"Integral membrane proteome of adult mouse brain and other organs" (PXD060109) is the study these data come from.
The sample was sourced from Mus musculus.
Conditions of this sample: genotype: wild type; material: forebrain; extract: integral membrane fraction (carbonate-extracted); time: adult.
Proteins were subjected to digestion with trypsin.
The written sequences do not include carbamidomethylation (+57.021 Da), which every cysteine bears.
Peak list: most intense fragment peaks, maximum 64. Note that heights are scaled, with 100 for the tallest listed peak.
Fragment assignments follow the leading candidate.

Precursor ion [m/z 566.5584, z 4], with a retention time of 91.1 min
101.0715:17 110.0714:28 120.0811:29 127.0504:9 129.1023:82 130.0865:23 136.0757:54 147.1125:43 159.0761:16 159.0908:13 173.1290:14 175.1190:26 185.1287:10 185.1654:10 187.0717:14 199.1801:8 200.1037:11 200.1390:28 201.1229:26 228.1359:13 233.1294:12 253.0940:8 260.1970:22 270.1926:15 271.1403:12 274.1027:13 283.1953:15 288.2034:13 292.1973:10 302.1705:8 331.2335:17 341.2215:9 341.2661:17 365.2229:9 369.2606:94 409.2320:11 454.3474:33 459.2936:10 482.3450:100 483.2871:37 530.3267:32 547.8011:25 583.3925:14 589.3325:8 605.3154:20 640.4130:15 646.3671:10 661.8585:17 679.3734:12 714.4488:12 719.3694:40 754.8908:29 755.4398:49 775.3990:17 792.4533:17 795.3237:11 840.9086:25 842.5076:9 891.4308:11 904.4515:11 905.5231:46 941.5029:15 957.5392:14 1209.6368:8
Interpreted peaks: {"482.35": "b4", "369.26": "b3", "129.10": "y1-H2O", "755.44": "b7", "147.11": "y1", "719.37": "y13 2+", "454.35": "a4", "530.33": "y5", "754.89": "y14 2+", "110.07": "immonium H", "840.91": "y16 2+", "547.80": "y10 2+", "130.09": "y1-NH3", "260.20": "y2", "605.32": "y11 2+", "341.27": "a3", "661.86": "y12 2+", "331.23": "y3", "101.07": "immonium Q", "159.08": "int. TG", "941.50": "b9", "640.41": "b6", "270.19": "b2", "283.20": "b5-H2O 2+", "957.54": "y9", "187.07": "int. DA", "583.39": "b5", "274.10": "int. TGD", "714.45": "y7", "271.14": "int. AQA", "200.10": "int. QA", "891.43": "y17 2+", "292.20": "b5 2+", "459.29": "y4", "185.13": "int. AL", "842.51": "y8", "253.09": "int. DH"}
Candidate: RIVITGDADIDHDQALAQAIK, probability 99%
Error: +3.4 ppm | Explained intensity: 67% | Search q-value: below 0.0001 | Taxon: Mus musculus | Residues whose order the peaks leave open: R1-I2, A15-L16